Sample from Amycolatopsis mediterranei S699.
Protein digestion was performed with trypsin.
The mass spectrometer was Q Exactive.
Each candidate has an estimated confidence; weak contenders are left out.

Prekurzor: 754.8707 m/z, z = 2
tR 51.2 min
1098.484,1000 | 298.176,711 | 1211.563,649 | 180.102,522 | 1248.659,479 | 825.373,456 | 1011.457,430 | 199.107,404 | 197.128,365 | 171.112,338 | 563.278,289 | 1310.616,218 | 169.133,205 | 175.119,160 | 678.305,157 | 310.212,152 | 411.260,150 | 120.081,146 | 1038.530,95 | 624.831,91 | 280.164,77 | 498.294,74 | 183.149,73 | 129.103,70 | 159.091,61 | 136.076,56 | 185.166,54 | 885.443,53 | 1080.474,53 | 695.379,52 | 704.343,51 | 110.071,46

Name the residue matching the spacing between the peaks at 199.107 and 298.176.
The step is 99.069; valine (V) has residue mass 99.068 and matches it.

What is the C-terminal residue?
That is arginine (R).

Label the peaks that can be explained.
y1 +R 175.119, y5 563.278, y6 +D 678.305, y7 +F 825.373, y8 +W 1011.457, y9 +S 1098.484, y10 +L 1211.563, y12^2 +PV 704.343, b2 +TP 199.107, b3 +V 298.176, b4 +L 411.260, b5 +S 498.294, y9-H2O 1080.474, b3-H2O 280.164, a2 171.112, int PV-CO 169.133, int PV 197.128, int PVL 310.212, Imm-F 120.081, Imm-W 159.091

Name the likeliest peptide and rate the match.
#1 TPVLSWFDTETGR, 0.99

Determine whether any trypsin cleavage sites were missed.
No missed sites.